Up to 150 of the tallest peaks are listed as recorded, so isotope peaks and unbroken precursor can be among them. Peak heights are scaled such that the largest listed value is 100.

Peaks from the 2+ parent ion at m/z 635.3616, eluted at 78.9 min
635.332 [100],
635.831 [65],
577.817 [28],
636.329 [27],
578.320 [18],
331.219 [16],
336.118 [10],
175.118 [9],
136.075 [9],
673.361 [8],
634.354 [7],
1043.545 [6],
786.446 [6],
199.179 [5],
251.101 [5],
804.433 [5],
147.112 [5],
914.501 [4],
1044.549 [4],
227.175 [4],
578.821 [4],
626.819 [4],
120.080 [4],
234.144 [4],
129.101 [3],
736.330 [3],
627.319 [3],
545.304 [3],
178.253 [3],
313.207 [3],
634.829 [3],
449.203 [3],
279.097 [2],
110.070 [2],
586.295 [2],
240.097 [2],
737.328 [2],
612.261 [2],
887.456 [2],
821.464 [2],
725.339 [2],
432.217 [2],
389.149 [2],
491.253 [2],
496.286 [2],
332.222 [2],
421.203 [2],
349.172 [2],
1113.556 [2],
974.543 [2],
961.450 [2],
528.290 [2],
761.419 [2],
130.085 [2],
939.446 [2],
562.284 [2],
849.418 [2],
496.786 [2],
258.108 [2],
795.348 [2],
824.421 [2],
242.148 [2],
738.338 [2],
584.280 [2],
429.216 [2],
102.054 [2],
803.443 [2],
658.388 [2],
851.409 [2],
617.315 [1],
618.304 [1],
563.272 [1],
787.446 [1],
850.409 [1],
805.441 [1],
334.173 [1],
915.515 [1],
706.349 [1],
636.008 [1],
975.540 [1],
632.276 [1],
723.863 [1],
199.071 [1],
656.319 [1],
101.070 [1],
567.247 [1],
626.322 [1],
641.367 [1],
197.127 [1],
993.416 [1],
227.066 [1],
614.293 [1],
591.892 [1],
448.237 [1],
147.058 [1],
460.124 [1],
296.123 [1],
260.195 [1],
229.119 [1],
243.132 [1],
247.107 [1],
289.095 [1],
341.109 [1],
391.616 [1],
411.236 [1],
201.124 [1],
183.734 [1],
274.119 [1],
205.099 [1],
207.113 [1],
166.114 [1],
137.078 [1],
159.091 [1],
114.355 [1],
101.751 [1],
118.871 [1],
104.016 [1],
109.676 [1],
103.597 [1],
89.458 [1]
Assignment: LLEQIQLQER
Assignment confidence: 0.99
Monoisotopic mass: 1268.7089 Da
Precursor mass error: -0.2 ppm
Explained intensity: 12%
Bond coverage: 7 of 9
Neutral mass: 1268.709 Da
Residues the ladder does not order: Q8-E9
Peak labels: 101.070 (imm Q); 102.054 (imm E); 175.118 (y1); 199.179 (a2); 227.175 (b2); 432.217 (y3); 545.304 (y4); 673.361 (y5); 786.446 (y6); 787.446 (y6 13C); 821.464 (b7-NH3); 914.501 (y7); 1043.545 (y8); 1044.549 (y8 13C)

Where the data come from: Experimental condition: organism: Saccharomyces cerevisiae. Proteolysis was carried out with trypsin. The data were collected using HCD fragmentation.